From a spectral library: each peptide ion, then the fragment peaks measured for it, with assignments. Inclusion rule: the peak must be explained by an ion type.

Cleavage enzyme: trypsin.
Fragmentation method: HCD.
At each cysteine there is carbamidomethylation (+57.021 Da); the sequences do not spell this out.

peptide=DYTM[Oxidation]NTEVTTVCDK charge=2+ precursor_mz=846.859
BEGIN PEAKS
129.10 ... 156 "y1-H2O"
130.09 ... 88 "y1-NH3"
133.04 ... 67 "immonium C(cam)"
136.08 ... 151 "immonium Y"
147.11 ... 130 "y1"
201.12 ... 87 "internal VT"
231.08 ... 116 "internal TM[Oxidation]-H2O"
249.09 ... 243 "internal TM[Oxidation]"
251.10 ... 773 "a2"
262.08 ... 85 "internal M[Oxidation]N"
262.14 ... 244 "y2"
276.06 ... 148 "internal CD"
279.10 ... 268 "b2"
362.13 ... 361 "b3-H2O"
380.15 ... 205 "b3"
422.17 ... 999 "y3"
521.24 ... 297 "y4"
622.29 ... 388 "y5"
723.33 ... 852 "y6"
822.40 ... 416 "y7"
951.45 ... 361 "y8"
1052.49 ... 268 "y9"
1166.54 ... 456 "y10"
END PEAKS
Certainty: firm

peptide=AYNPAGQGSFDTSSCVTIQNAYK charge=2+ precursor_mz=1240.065
BEGIN PEAKS
207.11 ... 263 "a2"
212.10 ... 183 "internal NP"
226.12 ... 200 "internal PAG"
235.11 ... 295 "b2"
243.11 ... 209 "internal QN"
278.11 ... 111 "internal YN"
283.14 ... 193 "internal NPA"
310.18 ... 320 "y2"
314.14 ... 171 "internal QNA"
349.15 ... 474 "b3"
354.18 ... 505 "internal PAGQ"
375.17 ... 134 "internal YNP"
381.21 ... 158 "y3"
411.20 ... 140 "internal PAGQG"
446.20 ... 187 "b4"
495.26 ... 565 "y4"
500.22 ... 213 "b5-NH3"
606.29 ... 460 "y5-NH3"
623.31 ... 986 "y5"
685.30 ... 181 "b7-NH3"
702.32 ... 323 "b7"
736.40 ... 416 "y6"
742.32 ... 127 "b8-NH3"
837.45 ... 765 "y7"
1057.50 ... 236 "y20-NH3^2"
1066.00 ... 717 "y20^2"
1096.55 ... 171 "y9"
1166.56 ... 147 "y10-NH3"
1183.58 ... 359 "y10"
1270.61 ... 387 "y11"
1371.67 ... 502 "y12"
1468.68 ... 131 "y13-H2O"
1486.69 ... 421 "y13"
1633.76 ... 372 "y14"
1720.80 ... 165 "y15"
1721.79 ... 250 "y15 iso1"
1777.80 ... 781 "y16"
1778.81 ... 999 "y16 iso1"
1962.86 ... 331 "y18"
2033.93 ... 169 "y19"
END PEAKS
Certainty: firm

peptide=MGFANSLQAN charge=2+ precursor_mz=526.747
BEGIN PEAKS
84.05 ... 220 "immonium Q-NH3"
86.10 ... 999 "immonium L/I"
87.06 ... 161 "immonium N"
101.07 ... 210 "immonium Q"
104.05 ... 143 "immonium M"
120.08 ... 476 "immonium F"
133.06 ... 730 "y1"
173.13 ... 64 "internal SL-CO"
186.09 ... 37 "y2-H2O"
187.07 ... 185 "y2-NH3"
189.07 ... 49 "b2"
200.10 ... 30 "internal QA"
201.12 ... 74 "internal SL"
204.10 ... 190 "y2"
205.10 ... 42 "internal GF"
314.15 ... 49 "y3-H2O"
336.14 ... 65 "b3"
590.24 ... 34 "b6-H2O"
591.22 ... 41 "b6-NH3"
608.25 ... 40 "b6"
END PEAKS
Certainty: firm